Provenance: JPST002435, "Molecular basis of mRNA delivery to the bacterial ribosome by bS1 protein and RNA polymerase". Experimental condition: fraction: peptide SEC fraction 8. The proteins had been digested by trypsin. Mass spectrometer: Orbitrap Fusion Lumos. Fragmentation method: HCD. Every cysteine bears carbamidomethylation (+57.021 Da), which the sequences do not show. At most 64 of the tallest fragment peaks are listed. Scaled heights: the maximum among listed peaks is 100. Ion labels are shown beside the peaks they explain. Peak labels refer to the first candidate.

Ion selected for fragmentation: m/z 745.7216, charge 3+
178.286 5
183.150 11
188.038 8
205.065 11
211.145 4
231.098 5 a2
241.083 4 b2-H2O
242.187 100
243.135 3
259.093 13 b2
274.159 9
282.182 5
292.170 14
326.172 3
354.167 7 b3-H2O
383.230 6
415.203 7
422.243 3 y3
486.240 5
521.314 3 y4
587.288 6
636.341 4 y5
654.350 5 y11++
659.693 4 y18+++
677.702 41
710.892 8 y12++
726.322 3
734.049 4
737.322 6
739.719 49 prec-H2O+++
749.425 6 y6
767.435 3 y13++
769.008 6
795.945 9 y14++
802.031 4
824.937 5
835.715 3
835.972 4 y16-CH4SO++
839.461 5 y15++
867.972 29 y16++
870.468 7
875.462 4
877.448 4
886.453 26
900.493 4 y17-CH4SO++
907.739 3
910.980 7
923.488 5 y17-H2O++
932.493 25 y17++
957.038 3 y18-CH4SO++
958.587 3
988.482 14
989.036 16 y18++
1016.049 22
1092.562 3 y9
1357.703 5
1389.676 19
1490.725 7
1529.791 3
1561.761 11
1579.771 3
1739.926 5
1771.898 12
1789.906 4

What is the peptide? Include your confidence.
EEIEGSGILSKDDIIDVM[+15.9949]KK
P(correct): 0.99